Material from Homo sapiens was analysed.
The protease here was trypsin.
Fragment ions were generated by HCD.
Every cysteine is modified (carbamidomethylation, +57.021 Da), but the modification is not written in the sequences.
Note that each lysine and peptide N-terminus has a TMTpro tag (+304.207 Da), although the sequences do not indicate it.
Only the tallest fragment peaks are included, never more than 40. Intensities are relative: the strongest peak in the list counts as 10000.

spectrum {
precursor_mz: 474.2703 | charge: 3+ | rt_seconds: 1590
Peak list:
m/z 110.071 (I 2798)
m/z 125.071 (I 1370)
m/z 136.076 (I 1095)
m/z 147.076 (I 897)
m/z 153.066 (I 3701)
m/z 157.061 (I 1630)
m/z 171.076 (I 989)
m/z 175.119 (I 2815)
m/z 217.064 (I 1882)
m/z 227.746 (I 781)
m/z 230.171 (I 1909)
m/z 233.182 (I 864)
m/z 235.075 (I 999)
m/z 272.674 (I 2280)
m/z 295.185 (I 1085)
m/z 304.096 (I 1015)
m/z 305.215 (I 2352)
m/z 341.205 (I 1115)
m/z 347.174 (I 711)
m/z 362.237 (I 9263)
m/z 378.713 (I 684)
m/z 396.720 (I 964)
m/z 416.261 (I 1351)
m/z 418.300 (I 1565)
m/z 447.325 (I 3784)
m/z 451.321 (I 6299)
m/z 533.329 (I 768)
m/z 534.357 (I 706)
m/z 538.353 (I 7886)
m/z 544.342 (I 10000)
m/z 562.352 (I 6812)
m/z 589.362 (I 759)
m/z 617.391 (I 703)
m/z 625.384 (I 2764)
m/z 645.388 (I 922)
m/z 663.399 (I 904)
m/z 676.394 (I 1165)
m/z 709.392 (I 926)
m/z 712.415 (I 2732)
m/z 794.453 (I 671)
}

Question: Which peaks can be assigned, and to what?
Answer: 217.064: internal SM(+15.99)-H2O; 235.075: internal SM(+15.99); 305.215: whole tag; 362.237: b1+; 447.325: a2+; 451.321: y1+; 534.357: a3+; 538.353: y2+; 544.342: b3-H2O+; 562.352: b3+; 625.384: y3+; 645.388: b4-CH4SO+; 709.392: b4+; 712.415: y4+

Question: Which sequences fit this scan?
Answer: {"GISM(+15.99)SSSK": "firm"}